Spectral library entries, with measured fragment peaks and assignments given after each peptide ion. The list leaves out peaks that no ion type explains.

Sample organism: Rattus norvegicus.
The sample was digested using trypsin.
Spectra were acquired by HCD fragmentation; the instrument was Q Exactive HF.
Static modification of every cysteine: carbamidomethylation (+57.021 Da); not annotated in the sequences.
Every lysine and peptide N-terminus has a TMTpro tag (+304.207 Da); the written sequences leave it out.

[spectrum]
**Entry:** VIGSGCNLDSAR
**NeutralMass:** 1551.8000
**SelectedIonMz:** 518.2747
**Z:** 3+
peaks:
• 145.061	57 GS internal
• 158.093	115 y1-NH3
• 175.119	326 y1
• 200.140	48 NL-CO internal
• 218.060	33 GC internal
• 228.134	36 NL internal
• 229.130	62 y2-NH3
• 246.156	59 y2
• 275.081	44 CN internal
• 305.215	181 tag ion
• 316.161	42 y3-NH3
• 333.188	507 y3
• 376.288	292 a1
• 404.283	1000 b1
• 431.189	41 y4-NH3
• 448.215	338 y4
• 561.299	165 y5
• 574.389	228 b3
• 643.411	37 b4-H2O
• 658.316	92 y6-NH3
• 661.421	86 b4
• 675.343	191 y6
• 700.431	38 b5-H2O
• 718.443	58 b5
• 835.374	42 y7
Estimated probability: 99%

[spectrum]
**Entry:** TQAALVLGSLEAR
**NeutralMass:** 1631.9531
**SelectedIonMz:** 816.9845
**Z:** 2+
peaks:
• 158.093	267 y1-NH3
• 175.119	937 y1
• 229.130	209 y2-NH3
• 246.156	1000 y2
• 305.214	726 tag ion
• 364.704	176 y7-NH3²⁺
• 406.262	426 b1
• 534.321	244 b2
• 605.358	374 b3
• 632.336	176 y6
• 676.395	661 b4
• 745.422	226 y7
• 789.479	628 b5
• 844.489	234 y8
• 888.548	307 b6
• 957.572	225 y9
• 1028.610	174 y10
• 1099.647	207 y11
• 1227.706	247 y12
Estimated probability: 99%

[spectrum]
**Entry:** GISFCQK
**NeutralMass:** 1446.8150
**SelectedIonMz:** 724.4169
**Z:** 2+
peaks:
• 305.215	603 tag ion
• 362.236	562 b1
• 447.326	337 a2
• 451.320	1000 y1
• 475.321	363 b2
• 544.342	100 b3-H2O
• 562.353	560 b3
• 579.380	130 y2
• 681.428	152 a4
• 709.422	118 b4
• 739.410	231 y3
• 841.457	98 a5
• 869.452	137 b5
• 886.478	170 y4
• 973.510	174 y5
Estimated probability: 99%

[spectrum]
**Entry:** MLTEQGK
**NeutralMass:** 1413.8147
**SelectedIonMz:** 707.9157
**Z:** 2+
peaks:
• 305.214	719 tag ion
• 408.260	388 a1
• 436.255	1000 b1
• 451.320	435 y1
• 508.342	422 y2
• 521.345	120 a2
• 549.340	337 b2
• 619.374	133 y3-NH3
• 632.376	67 b3-H2O
• 636.401	243 y3
• 650.387	249 b3
• 751.436	74 a4
• 761.420	76 b4-H2O
• 765.443	124 y4
• 779.430	296 b4
• 866.491	190 y5
• 907.489	132 b5
• 979.576	75 y6
Estimated probability: 99%